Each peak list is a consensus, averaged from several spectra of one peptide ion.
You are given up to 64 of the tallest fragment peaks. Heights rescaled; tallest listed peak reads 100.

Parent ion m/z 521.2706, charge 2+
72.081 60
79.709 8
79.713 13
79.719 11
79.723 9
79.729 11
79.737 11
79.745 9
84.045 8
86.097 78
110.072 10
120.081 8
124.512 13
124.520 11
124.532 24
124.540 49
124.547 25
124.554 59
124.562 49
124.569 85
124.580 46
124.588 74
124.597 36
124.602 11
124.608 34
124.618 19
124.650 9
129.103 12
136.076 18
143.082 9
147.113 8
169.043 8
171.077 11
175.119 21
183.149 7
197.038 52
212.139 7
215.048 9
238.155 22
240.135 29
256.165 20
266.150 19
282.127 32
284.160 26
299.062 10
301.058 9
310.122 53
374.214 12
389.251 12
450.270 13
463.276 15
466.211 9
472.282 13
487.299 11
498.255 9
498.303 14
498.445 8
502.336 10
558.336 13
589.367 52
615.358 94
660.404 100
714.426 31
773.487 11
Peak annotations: 175.119 is y1 +R; 389.251 is y3 +IT; 502.336 is y4 +L; 589.367 is y5 +S; 660.404 is y6 +A; 773.487 is y7 +I; 171.077 is b2-H3PO4; 284.160 is b3-H3PO4; 472.282 is p-H3PO4++; 86.097 is imm(L/I)
Top candidate: S(+79.97)TIASLITR
Estimated confidence: 0.60
Not ruled out: ST(+79.97)IASLITR (0.40)
Too few site-determining ions to place the modification firmly.

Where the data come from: Species of origin: Escherichia coli. Tandem mass spectra were obtained by HCD.